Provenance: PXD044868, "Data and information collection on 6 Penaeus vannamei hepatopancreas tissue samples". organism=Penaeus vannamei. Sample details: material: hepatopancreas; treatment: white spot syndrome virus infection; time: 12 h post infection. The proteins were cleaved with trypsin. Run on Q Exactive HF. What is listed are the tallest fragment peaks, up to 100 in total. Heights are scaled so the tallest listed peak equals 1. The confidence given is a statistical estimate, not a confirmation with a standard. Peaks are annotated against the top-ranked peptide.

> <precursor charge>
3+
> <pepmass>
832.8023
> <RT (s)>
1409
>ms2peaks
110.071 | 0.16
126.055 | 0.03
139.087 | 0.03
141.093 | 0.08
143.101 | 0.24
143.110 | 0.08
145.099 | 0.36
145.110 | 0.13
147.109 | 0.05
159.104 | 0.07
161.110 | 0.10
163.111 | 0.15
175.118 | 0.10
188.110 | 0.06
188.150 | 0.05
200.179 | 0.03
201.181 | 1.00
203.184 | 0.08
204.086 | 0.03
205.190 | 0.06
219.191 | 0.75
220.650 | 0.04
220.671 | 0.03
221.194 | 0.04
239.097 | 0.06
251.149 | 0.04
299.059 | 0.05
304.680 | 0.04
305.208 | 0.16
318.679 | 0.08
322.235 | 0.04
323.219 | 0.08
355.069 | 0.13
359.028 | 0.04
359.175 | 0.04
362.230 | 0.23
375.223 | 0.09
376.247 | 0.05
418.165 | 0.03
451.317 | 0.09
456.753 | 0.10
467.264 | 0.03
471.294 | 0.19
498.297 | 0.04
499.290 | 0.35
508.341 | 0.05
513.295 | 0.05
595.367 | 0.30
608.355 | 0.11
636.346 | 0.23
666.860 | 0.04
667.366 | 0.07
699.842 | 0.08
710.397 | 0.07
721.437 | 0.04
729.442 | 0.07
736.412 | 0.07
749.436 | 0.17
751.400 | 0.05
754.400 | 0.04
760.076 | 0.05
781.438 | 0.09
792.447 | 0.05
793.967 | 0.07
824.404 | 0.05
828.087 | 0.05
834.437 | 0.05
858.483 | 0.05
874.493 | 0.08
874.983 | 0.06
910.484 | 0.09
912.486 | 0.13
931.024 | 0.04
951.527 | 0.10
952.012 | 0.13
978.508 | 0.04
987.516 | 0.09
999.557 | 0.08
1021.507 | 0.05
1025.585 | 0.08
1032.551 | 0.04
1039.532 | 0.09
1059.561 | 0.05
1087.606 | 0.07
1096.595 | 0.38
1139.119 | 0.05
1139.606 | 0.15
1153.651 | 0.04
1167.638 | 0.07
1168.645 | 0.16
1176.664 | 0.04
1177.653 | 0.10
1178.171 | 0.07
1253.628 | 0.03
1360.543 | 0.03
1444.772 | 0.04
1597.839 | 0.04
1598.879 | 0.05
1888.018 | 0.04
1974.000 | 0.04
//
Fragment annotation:
m/z 451.317: y(1)
m/z 508.341: y(2)
m/z 595.367: y(3)
m/z 710.397: y(4)
m/z 781.438: y(5)
m/z 910.484: y(6)
m/z 1039.532: y(7)
m/z 736.412: y(8)^2+
m/z 874.493: y(10)^2+
m/z 931.024: y(11)^2+
m/z 999.557: y(12)^2+
m/z 362.230: b(1)
m/z 499.290: b(2)
m/z 636.346: b(3)
m/z 318.679: b(3)^2+
m/z 749.436: b(4)
m/z 375.223: b(4)^2+
m/z 912.486: b(5)
m/z 456.753: b(5)^2+
m/z 1025.585: b(6)
m/z 513.295: b(6)^2+
m/z 729.442: b(7)^2+
m/z 793.967: b(8)^2+
m/z 858.483: b(9)^2+
m/z 951.527: b(11)^2+
m/z 1021.507: y(7)-18
m/z 1059.561: y(13)-17^2+
m/z 471.294: a(2)
m/z 608.355: a(3)
m/z 721.437: a(4)
m/z 110.071: Imm-H
Peptide matches:
- [+304.2054]-GHHLYIK[+304.2054]EEADSGK[+304.2054]: 0.99
Modified residues: an iTRAQ 8-plex tag on the N-terminus, an iTRAQ 8-plex tag on K7 and an iTRAQ 8-plex tag on K14; Elemental formula: C90[13C]21H178N29[15N]3O32; Calculated monoisotopic mass: 2495.3900 Da; Error: -2.0 ppm; Matched intensity: 34%; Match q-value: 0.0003; Precursor neutral mass: 2495.385 Da; Order taken from the database: none